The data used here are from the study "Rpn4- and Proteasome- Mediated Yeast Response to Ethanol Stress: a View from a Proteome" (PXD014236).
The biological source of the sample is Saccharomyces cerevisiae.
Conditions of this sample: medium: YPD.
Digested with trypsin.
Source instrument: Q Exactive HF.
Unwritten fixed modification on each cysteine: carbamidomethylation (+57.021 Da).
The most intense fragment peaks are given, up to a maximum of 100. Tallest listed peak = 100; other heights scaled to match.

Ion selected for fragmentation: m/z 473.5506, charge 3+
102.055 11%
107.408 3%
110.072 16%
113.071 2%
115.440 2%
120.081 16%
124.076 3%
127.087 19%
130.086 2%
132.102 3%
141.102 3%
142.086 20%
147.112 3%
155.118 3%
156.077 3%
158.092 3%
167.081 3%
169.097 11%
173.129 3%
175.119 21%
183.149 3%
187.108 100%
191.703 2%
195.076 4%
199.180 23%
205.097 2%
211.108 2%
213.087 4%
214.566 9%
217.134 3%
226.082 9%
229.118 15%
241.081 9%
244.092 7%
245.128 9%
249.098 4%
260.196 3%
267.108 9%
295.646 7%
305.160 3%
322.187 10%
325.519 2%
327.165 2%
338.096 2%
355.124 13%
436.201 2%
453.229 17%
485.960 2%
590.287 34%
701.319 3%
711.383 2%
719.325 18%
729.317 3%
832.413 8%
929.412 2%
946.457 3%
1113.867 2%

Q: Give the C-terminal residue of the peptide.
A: That is arginine (R).

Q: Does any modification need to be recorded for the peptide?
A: No, none.

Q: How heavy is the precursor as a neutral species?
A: Neutral mass = 3 × (m/z − 1.00728) = 1417.630 Da.

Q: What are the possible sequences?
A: DVEENLEHMFR, very high

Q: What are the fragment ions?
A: 187.108 [a(2)], 590.287 [y(4)], 175.119 [y(1)], 719.325 [y(5)], 453.229 [y(3)], 110.072 [H immonium], 120.081 [F immonium], 229.118 [int VE], 102.055 [E immonium], 322.187 [y(2)], 267.108 [int EH], 226.082 [int EN-H2O], 832.413 [y(6)], 295.646 [y(4)(2+)], 244.092 [int EN], 249.098 [int EH-H2O], 158.092 [y(1)-NH3], 701.319 [y(5)-H2O], 946.457 [y(7)], 305.160 [y(2)-NH3], 436.201 [y(3)-NH3], 211.108 [int VE-H2O]

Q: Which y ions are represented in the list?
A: y1, y2, y3, y4, y5, y6 and y7.

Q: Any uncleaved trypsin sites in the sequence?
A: The peptide contains none.

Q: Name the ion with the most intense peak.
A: That peak, m/z 187.108, is a(2): the first 2 residues (DV), charge 1+, minus CO.

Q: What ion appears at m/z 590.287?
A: Identity of m/z 590.287: y(4) - the last 4 residues (HMFR), charge 1+.